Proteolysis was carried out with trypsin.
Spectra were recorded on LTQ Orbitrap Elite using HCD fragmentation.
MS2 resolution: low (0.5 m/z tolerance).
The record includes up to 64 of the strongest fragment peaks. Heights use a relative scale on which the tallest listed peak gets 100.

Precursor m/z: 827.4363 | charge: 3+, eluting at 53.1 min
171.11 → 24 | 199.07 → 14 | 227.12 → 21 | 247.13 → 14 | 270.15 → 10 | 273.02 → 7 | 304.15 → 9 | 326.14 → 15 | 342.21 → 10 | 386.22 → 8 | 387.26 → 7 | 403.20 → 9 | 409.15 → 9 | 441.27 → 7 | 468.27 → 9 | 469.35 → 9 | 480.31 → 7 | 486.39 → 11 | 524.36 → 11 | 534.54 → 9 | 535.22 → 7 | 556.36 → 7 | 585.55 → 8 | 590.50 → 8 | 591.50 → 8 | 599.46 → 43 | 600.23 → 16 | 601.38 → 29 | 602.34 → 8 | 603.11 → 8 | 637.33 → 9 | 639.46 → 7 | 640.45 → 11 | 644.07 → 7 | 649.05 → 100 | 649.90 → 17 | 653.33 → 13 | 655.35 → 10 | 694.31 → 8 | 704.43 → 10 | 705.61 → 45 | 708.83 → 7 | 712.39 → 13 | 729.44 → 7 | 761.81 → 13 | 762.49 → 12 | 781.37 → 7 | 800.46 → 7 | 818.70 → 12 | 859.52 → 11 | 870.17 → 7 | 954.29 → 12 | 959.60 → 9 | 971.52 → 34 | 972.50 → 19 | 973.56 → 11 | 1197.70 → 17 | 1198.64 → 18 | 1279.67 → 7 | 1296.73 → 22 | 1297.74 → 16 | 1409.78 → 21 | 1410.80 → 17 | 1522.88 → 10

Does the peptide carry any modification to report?
Yes - oxidation on M8.

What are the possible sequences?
{"VGLAQALM(+15.99)GNPEVLILDEPTVGLD": "99%"}

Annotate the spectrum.
b13(2+) (649.05), b14(2+) (705.61), b12(2+) (599.46), b10 (971.52), y6 (601.38), b4(2+) (171.11), b13 (1296.73), b14 (1409.78), b10 13C (972.50), b12 (1197.70), b14 13C (1410.80), b13 13C (1297.74), y2 (247.13), b7 (653.33), y7-H2O (712.39), b15(2+) (761.81), b16(2+) (818.70), b10(2+) or y5-H2O (486.39), b3 (270.15), b15 (1522.88), y3 (304.15), b5 (469.35), y4 (403.20), b12-H2O(2+) (590.50), y4-NH3 (386.22), y6 13C (602.34), b13-NH3 (1279.67), b8 (800.46), a5 (441.27)

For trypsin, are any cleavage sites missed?
None present.

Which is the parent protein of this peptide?
ABC transporter related (Ccel_0295, B8I5A2, Ruminiclostridium cellulolyticum), residues 141 to 164.